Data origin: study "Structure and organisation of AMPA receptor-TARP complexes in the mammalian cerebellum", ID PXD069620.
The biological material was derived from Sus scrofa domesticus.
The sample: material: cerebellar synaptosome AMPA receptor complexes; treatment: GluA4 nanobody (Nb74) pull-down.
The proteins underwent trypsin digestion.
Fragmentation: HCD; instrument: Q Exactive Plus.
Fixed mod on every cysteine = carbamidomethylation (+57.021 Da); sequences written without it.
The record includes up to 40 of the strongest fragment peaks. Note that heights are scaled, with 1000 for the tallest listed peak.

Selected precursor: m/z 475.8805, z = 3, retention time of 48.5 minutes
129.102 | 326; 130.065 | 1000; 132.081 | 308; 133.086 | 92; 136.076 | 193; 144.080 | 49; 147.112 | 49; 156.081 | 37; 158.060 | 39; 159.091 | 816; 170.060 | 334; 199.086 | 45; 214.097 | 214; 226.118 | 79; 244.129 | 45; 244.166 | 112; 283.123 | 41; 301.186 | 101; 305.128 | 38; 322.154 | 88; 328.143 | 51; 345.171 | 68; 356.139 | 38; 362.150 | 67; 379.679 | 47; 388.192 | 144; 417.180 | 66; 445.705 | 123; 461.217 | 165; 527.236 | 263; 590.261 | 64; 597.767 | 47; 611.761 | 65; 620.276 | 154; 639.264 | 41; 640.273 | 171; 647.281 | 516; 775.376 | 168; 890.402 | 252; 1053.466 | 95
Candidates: {"WWYDKGECGPK": "99%"}
Calculated monoisotopic mass: 1424.6183 Da
Share of listed intensity explained: 57%
Backbone bonds with an ion: 10 of 10
Explained peaks:
  147.112 y1
  244.166 y2
  301.186 y3
  461.217 y4
  590.261 y5
  647.281 y6
  775.376 y7
  388.192 y7++
  890.402 y8
  445.705 y8++
  1053.466 y9
  527.236 y9++
  620.276 y10++
  129.102 y1-H2O
  379.679 y7-NH3++
  611.761 y10-NH3++
  345.171 a2
  244.129 internal DK
  136.076 imm Y
  159.091 imm W